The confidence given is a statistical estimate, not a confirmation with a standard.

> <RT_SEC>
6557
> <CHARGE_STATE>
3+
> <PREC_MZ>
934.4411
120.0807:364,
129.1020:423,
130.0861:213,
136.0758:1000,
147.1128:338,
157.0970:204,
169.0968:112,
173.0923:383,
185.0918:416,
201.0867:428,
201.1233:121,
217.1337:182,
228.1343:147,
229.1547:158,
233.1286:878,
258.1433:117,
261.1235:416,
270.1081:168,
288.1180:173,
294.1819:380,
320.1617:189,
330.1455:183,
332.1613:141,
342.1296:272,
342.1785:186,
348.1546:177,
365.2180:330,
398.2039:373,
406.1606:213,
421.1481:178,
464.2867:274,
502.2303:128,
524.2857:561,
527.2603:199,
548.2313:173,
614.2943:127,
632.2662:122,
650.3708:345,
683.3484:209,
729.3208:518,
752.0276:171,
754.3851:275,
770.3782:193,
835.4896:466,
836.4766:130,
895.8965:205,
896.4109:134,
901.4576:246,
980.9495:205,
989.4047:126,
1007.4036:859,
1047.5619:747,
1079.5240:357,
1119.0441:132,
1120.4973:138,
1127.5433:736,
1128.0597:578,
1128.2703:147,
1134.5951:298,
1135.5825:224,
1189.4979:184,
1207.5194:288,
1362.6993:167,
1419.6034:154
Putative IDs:
1. AESPYPPFGGASDYDLSPDGKWVAFK (90%)
Chemical formula: C131H181N29O40
Calculated monoisotopic mass: 2800.3021 Da
Mass error: -0.2 ppm
Protein: Dipeptidyl-peptidase 5 (AFUA_2G09030, P0C959)
Position in protein: 219-244
Neutral mass: 2800.301 Da
Marked peaks:
  147.1128 y1 +K
  294.1819 y2 +F
  365.2180 y3 +A
  464.2867 y4 +V
  650.3708 y5 +W
  835.4896 y7 +GK
  1047.5619 y9 +PD
  524.2857 y9^2
  1134.5951 y10 +S
  1362.6993 y12 +DL
  1127.5433 y21^2
  201.0867 b2 +AE
  288.1180 b3 +S
  548.2313 b5 +PY
  129.1020 y1-H2O
  130.0861 y1-NH3
  754.3851 y13-H2O^2
  270.1081 b3-H2O
  173.0923 a2
  157.0970 int SP-CO
  185.0918 int SP
  201.1233 int LS
  233.1286 int PY-CO
  261.1235 int PY
  330.1455 int SPY-H2O
  342.1785 int PPF
  348.1546 int SPY
  398.2039 int PDGK
  527.2603 int PPFGGA
  683.3484 int PDGKWV
  120.0807 imm. F
  136.0758 imm. Y

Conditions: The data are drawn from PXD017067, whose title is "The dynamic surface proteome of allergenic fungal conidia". The sample: strain: CEA10; material: resting conidia. The digest was prepared with trypsin. Which instrument? Q Exactive.